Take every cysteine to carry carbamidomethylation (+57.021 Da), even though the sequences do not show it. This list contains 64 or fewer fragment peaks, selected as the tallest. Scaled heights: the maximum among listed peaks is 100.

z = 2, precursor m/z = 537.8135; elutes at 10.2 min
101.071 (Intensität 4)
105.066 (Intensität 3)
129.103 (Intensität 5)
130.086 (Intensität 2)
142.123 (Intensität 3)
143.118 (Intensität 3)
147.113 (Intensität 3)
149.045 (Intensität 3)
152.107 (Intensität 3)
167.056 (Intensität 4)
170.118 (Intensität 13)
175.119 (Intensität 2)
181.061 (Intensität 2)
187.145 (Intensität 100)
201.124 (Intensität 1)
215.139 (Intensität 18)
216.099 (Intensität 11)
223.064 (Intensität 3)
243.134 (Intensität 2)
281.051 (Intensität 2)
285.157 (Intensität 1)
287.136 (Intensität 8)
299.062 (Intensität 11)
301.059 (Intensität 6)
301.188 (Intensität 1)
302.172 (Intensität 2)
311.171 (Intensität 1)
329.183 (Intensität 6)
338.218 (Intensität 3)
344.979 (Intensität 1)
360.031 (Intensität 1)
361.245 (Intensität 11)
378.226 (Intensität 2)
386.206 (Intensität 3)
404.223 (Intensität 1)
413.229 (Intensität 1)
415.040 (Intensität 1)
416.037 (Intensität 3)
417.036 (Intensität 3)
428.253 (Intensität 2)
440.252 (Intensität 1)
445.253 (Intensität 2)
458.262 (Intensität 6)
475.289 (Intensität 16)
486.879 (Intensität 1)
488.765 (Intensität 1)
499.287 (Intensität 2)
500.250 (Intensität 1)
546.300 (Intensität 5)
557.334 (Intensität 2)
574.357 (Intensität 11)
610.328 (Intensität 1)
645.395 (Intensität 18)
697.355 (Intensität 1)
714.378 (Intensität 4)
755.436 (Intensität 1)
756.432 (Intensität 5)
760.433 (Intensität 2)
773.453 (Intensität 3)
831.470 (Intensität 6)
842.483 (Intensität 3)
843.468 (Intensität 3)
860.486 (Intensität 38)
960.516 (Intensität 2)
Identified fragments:
- y1 +K, 147.113
- y2 +K(+86.04), 361.245
- y3 +N, 475.289
- y4 +V, 574.357
- y5 +A, 645.395
- y6 +Q, 773.453
- y7 +S, 860.486
- b2 +TI, 215.139
- b3 +S, 302.172
- b7, 714.378
- y1-H2O, 129.103
- y1-NH3, 130.086
- y3-NH3, 458.262
- y4-NH3, 557.334
- y6-NH3, 756.432
- y7-H2O, 842.483
- b7-NH3, 697.355
- a2, 187.145
- IS internal, 201.124
- SQ internal, 216.099
- AVN internal, 285.157
- SQA internal, 287.136
- NK(+86.04)-CO internal, 301.188
- NK(+86.04) internal, 329.183
- SQAV internal, 386.206
- VNK(+86.04) internal, 428.253
- AVNK(+86.04) internal, 499.287
- Q immonium, 101.071
Possible peptides:
  TISQAVNK(+86.04)K (good, 90%)
Modifications: hydroxyisobutyrylation on K8 | Chemical formula: C46H83N13O16 | Monoisotopic mass: 1073.6081 Da | Bond coverage: 7 of 8 | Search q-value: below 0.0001 | Protein: Nck-associated protein 1 (Nckap1, P28660) | Position in protein: 636-644 | Observed mass: 1073.612 Da | Order taken from the database: T1-I2

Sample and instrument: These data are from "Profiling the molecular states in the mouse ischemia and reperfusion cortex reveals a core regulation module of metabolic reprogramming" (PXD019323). In terms of species, the sample is from Mus musculus. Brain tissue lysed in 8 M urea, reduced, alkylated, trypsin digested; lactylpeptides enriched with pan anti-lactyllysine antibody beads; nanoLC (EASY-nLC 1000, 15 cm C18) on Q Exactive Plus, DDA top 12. Digestion protease: trypsin. Spectra were recorded on Q Exactive Plus using HCD fragmentation.